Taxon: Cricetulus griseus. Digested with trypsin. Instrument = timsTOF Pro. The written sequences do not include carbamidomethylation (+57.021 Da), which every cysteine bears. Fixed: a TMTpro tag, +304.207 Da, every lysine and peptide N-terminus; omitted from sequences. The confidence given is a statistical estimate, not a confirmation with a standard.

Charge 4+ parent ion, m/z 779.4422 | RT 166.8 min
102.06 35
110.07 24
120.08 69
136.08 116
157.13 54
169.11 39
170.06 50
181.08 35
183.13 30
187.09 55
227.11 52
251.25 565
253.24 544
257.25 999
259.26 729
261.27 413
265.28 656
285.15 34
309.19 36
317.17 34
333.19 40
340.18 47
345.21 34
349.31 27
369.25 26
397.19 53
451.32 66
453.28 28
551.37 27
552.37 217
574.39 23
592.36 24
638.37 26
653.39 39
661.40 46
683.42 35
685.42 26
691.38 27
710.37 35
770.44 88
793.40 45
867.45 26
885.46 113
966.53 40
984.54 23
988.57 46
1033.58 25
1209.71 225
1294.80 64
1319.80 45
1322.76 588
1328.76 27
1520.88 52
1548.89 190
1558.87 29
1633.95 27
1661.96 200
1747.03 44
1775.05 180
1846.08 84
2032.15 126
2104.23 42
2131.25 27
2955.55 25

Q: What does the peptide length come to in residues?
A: 21 amino acid residues.

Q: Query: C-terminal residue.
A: It is lysine (K).

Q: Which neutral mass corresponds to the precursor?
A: 3113.740 Da, where the mass equals 4 times (m/z − 1.00728).

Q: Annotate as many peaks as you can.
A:
* 102.06 = immonium E
* 340.18 = internal IPE
* 451.32 = y1+
* 552.37 = y2+
* 653.39 = b7-NH3++
* 683.42 = y3+
* 770.44 = y4+
* 867.45 = y5-H2O+
* 885.46 = y5+
* 966.53 = y6-H2O+
* 984.54 = y6+
* 1209.71 = b6+
* 1520.88 = a9+
* 1548.89 = b9+
* 1661.96 = b10+
* 1775.05 = b11+
* 1846.08 = b12+
* 2032.15 = b14+
* 2131.25 = b15+

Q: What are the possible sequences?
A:
* GQTEGKIPELLAEGVVDSMTK [0.99]

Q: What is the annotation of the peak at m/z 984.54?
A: At m/z 984.54 the ion is y6+, which denotes the last 6 residues (VDSMTK), charge 1+.

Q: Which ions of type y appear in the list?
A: y1, y2, y3, y4, y5 and y6.